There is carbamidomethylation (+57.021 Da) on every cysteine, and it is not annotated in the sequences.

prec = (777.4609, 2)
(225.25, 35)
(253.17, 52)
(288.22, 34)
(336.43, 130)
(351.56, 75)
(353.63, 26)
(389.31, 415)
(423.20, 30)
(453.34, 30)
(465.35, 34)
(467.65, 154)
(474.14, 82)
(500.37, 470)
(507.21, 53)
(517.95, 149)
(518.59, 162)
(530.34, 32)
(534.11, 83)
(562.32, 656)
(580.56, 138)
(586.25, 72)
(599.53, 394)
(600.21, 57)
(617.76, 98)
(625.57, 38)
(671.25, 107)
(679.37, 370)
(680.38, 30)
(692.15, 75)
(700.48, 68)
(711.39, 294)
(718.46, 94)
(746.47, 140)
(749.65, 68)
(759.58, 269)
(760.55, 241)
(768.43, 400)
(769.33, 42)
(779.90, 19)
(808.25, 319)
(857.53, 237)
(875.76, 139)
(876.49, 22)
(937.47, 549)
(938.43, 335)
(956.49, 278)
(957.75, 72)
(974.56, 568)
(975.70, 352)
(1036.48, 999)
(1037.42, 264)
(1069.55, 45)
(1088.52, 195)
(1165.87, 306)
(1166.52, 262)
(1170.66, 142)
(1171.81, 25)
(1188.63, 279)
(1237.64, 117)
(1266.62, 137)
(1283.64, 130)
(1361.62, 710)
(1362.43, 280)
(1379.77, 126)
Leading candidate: (+26.02)-ILITIVEEVETLR, 0.90
Calculated mass: 1552.9076 Da; From protein: Plectin (PLEC, Q15149); Location: 3424-3436; Species: Homo sapiens
Identified fragments:
- 225.25: a2+
- 253.17: b2+
- 288.22: y2+
- 389.31: y3+
- 562.32: b5-H2O+
- 580.56: b5+
- 600.21: y5-NH3+
- 679.37: b6+
- 680.38: b6+ 13C
- 746.47: y6+
- 768.43: parent-H2O++
- 857.53: y7-H2O+
- 937.47: b8+
- 938.43: b8+ 13C
- 956.49: y8-H2O+
- 974.56: y8+
- 975.70: y8+ 13C
- 1036.48: b9+
- 1037.42: b9+ 13C
- 1069.55: y9-H2O+
- 1165.87: b10+
- 1170.66: y10-H2O+
- 1171.81: y10-H2O+ 13C
- 1188.63: y10+
- 1266.62: b11+
- 1283.64: y11-H2O+
- 1379.77: b12+

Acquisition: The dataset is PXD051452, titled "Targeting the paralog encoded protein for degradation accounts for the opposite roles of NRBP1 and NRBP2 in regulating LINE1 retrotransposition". The sample comes from Homo sapiens. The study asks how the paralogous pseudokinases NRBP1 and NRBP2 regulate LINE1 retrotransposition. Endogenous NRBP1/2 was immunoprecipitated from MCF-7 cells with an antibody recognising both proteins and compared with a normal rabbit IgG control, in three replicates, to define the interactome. Experimental condition: strain: MCF-7; material: cells; extract: immunoprecipitate, in-gel trypsin digest. enzyme=trypsin. Fragment tolerance: 0.5 m/z.